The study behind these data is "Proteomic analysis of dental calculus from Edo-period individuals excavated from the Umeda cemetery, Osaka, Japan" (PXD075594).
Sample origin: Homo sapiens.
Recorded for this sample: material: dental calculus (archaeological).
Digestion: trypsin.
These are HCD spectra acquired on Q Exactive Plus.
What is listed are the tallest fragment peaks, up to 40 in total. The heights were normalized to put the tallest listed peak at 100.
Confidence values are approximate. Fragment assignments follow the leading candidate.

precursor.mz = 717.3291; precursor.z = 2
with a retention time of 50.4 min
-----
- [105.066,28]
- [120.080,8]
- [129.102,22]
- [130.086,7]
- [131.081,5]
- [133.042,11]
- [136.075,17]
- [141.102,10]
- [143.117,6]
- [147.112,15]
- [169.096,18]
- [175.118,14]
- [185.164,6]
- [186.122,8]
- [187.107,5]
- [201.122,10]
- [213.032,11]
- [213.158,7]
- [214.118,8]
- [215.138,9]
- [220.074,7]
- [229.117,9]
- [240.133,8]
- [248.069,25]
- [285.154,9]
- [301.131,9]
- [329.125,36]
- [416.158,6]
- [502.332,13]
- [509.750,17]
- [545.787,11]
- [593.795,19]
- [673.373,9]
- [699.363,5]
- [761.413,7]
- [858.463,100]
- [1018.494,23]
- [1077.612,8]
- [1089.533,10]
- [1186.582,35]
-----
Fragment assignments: 133.042 -> C(cam) immonium, 141.102 -> int PA-CO, 169.096 -> int PA, 175.118 -> y1, 201.122 -> int N[Deamidated]I-CO, 215.138 -> int IT, 220.074 -> a2, 229.117 -> int N[Deamidated]I, 248.069 -> b2, 329.125 -> int C[Carbamidomethyl]PA, 416.158 -> b4, 502.332 -> y4, 509.750 -> y9^2, 593.795 -> y11^2, 761.413 -> y7, 858.463 -> y8, 1018.494 -> y9, 1089.533 -> y10, 1186.582 -> y11
Assignment: SC[Carbamidomethyl]PAC[Carbamidomethyl]PGSN[Deamidated]ITIR, 95%
PTMs: carbamidomethylation on C2, carbamidomethylation on C5 and deamidation on N9
Elemental formula: C57H96N18O21S2
Calculated mass: 1432.6439 Da
Precursor error: -0.2 ppm
Share of listed intensity explained: 64%
Backbone bonds with an ion: 7 of 12
Species: Homo sapiens
Precursor neutral mass: 1432.644 Da
Stretches of unproven order: S1-C2, G7-N9, I10-I12